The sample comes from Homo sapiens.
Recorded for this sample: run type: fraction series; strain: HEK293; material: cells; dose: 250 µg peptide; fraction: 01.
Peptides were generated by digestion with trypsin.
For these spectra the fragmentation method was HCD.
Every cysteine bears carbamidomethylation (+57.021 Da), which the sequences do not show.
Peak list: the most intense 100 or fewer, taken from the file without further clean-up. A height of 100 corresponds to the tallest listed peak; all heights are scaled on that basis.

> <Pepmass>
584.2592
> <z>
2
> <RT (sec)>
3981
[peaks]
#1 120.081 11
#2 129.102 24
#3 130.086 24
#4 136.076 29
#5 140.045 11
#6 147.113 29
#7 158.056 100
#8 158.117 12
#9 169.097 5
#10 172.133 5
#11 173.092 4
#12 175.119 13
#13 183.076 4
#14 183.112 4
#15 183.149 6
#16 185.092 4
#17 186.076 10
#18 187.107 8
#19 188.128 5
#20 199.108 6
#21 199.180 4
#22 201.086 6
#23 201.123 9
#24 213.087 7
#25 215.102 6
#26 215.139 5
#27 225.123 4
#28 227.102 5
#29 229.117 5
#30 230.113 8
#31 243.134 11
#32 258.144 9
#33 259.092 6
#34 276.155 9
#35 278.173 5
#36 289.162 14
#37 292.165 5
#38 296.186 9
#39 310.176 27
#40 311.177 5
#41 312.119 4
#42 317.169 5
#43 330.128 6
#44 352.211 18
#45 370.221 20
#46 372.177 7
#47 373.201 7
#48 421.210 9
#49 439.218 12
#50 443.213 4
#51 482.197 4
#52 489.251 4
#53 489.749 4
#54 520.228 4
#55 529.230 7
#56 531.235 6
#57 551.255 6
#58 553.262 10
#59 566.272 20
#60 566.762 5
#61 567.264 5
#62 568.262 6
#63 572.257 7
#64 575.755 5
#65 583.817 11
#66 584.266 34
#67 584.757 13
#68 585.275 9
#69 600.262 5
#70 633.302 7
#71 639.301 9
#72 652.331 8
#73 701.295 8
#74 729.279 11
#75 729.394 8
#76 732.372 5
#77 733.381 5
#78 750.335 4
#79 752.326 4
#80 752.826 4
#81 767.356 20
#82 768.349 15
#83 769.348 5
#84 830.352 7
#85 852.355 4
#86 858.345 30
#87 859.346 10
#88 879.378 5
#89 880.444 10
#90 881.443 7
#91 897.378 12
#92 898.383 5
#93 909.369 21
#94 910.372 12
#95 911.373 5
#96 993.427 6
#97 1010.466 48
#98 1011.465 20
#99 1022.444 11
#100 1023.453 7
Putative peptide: [Acetyl]-DLEEAEEYK [90%]
Formula: C50H74N10O22
Mass error: +5.1 ppm
Cleavages seen: 8 of 8
Measured neutral mass: 1166.504 Da
Peaks accounted for: 147.11 is y1, 310.18 is y2, 439.22 is y3, 568.26 is y4, 639.30 is y5, 768.35 is y6, 897.38 is y7, 1010.47 is y8, 600.26 is b5, 858.35 is b7, 129.10 is y1-H2O, 130.09 is y1-NH3, 292.17 is y2-H2O, 421.21 is y3-H2O, 750.34 is y6-H2O, 879.38 is y7-H2O, 993.43 is y8-NH3, 243.13 is a2, 372.18 is a3, 572.26 is a5, 312.12 is internal EEA-H2O, 330.13 is internal EEA, 443.21 is internal LEEA, 136.08 is imm(Y), 311.18 is y2 isotope, 769.35 is y6 isotope, 859.35 is b7 isotope, 898.38 is y7 isotope, 1011.47 is y8 isotope